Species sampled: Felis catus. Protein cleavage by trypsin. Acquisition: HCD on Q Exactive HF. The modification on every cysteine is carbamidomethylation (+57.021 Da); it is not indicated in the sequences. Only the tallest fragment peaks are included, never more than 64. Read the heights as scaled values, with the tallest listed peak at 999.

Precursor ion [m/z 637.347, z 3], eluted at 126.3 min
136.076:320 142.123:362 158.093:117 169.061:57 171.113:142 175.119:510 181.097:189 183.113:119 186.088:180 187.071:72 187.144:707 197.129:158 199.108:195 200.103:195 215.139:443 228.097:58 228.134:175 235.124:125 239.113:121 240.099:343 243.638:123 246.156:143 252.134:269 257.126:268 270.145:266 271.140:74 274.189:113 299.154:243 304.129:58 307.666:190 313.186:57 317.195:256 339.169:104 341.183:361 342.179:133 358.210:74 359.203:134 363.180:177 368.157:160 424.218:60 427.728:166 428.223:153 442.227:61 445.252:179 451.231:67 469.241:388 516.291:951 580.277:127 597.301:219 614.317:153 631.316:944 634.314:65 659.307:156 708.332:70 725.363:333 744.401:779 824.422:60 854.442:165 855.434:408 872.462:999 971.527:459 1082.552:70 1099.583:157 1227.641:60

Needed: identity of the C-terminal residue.
Arginine, i.e. R.

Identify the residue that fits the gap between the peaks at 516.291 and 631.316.
Gap: 115.025 | Match: aspartate (D) | Residue mass: 115.027

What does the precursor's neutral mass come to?
Mass (neutral) 1909.019 Da, computed as (m/z − 1.00728) × 3.

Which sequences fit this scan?
ITPTAAQQQVQLDAQAAR (almost certain)

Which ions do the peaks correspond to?
158.093 = y1-NH3; 171.113 = TP-CO internal; 175.119 = y1; 181.097 = TP-H2O internal; 187.071 = DA internal; 187.144 = a2; 197.129 = b2-H2O; 199.108 = TP internal; 200.103 = AQ internal; 215.139 = b2; 228.134 = QV internal; 246.156 = y2; 252.134 = PTA-H2O internal; 257.126 = QQ internal; 270.145 = PTA internal; 271.140 = AAQ internal; 317.195 = y3; 341.183 = PTAA internal; 342.179 = AQAA internal; 427.728 = y8-H2O^2; 428.223 = y4-NH3; 445.252 = y4; 469.241 = PTAAQ internal; 516.291 = y5; 597.301 = PTAAQQ internal; 614.317 = y11^2; 631.316 = y6; 744.401 = y7; 854.442 = y8-H2O; 855.434 = y8-NH3; 872.462 = y8; 971.527 = y9; 1082.552 = y10-NH3; 1099.583 = y10; 1227.641 = y11

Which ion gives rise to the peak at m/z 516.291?
It is y5 at m/z 516.291: the last 5 residues (AQAAR), charge 1+.

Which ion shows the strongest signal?
m/z 872.462 = y8; the last 8 residues (QLDAQAAR), charge 1+.

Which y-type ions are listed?
y1, y2, y3, y4, y5, y6, y7, y8, y9, y10 and y11.